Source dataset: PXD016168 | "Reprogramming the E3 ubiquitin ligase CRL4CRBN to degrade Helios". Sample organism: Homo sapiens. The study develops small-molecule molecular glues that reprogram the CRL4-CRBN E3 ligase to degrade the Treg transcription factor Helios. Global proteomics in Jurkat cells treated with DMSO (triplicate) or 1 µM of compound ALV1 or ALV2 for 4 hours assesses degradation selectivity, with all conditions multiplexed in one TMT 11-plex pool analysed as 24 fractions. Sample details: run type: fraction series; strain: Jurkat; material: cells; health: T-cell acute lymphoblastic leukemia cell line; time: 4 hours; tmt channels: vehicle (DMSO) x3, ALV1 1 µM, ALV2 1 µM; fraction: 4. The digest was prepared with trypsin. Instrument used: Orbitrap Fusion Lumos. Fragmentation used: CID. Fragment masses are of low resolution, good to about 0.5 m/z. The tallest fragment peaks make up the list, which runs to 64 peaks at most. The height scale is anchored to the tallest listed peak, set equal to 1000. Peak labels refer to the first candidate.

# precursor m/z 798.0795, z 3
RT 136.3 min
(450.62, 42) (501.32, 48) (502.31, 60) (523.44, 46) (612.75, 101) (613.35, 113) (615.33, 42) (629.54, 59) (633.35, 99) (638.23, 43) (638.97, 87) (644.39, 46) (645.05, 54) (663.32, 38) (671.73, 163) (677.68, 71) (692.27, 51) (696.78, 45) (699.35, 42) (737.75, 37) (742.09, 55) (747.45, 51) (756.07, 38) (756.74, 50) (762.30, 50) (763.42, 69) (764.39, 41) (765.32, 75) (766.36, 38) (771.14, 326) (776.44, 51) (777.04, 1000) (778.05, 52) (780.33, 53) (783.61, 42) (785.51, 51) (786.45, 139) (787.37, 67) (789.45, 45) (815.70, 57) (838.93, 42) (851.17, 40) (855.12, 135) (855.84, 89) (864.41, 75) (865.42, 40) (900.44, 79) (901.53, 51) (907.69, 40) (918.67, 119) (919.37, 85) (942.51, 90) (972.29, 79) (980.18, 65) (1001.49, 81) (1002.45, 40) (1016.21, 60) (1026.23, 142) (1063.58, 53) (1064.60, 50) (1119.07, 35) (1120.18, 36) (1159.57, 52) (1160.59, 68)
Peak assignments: {"y8": 1001.49, "b6": 900.44, "y7": 864.41, "y6": 763.42, "b7": 1063.58, "b6 iso1": 901.53, "y5": 692.27, "y6 iso1": 764.39, "y7 iso1": 865.42, "y8 iso1": 1002.45}
ID: (tmt)-DTPMLLYLNTHTALEQM(ox)R
Assignment confidence: probable, 90%
Mods: a TMT 6/10/11-plex tag on the N-terminus and oxidation on M17 | Molecular formula: C101[13C]4H171N26[15N]O32S2 | Monoisotopic mass: 2391.2129 Da | Precursor error: +1.6 ppm | Backbone bonds with an ion: 6 of 17 | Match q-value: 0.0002 | Species: Homo sapiens | Order not fixed by the main ion series: D1-L6, L8-T10, L14-R18